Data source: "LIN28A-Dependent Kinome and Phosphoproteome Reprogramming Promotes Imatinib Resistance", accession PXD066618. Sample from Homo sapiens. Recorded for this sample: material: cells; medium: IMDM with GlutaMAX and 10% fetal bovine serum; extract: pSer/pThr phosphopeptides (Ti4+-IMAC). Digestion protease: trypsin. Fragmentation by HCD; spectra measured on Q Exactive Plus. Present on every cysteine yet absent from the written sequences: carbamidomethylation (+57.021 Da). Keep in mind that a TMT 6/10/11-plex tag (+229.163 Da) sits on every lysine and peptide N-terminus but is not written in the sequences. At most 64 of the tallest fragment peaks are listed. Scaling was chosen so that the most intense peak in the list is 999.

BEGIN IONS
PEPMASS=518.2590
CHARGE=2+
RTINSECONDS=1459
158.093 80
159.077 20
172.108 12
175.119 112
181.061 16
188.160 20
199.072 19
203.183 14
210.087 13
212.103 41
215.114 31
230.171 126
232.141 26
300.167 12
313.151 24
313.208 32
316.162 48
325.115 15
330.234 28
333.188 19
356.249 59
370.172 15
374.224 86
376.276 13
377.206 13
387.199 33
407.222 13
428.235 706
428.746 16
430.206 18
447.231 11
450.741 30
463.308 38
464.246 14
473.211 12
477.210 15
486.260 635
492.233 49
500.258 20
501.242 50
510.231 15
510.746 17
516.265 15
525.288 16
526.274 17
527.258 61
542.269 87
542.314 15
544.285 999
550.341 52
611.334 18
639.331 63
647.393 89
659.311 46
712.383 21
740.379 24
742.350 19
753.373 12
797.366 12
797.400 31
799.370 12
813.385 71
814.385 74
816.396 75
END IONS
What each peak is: 175.119: y1 +R, 232.141: y2 +G, 333.188: y3 +T, 447.231: y4 +N, 544.285: y5 +P, 659.311: y6 +D, 377.206: b1 +M(+15.99), 492.233: b2 +D, 158.093: y1-NH3, 215.114: y2-NH3, 316.162: y3-NH3, 430.206: y4-NH3, 526.274: y5-H2O, 527.258: y5-NH3, 428.235: b2-CH4SO, 525.288: b3-CH4SO, 639.331: b4-CH4SO, 740.379: b5-CH4SO, 797.400: b6-CH4SO, 486.260: parent-CH4SO++, 313.151: internal PNT, 370.172: internal PNTG, 230.171: whole tag
First choice: M(+15.99)DPNTGR
ID confidence: secure
Modifications: oxidation on M1 | Elemental formula: C38[13C]4H71N12[15N]O15S | Calculated monoisotopic mass: 1034.5018 Da | Mass error: +1.6 ppm | Intensity explained: 72% | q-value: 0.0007 | Protein match: Heterogeneous nuclear ribonucleoprotein A/B (HNRNPAB, Q99729) | Measured neutral mass: 1034.503 Da | Order not fixed by the main ion series: none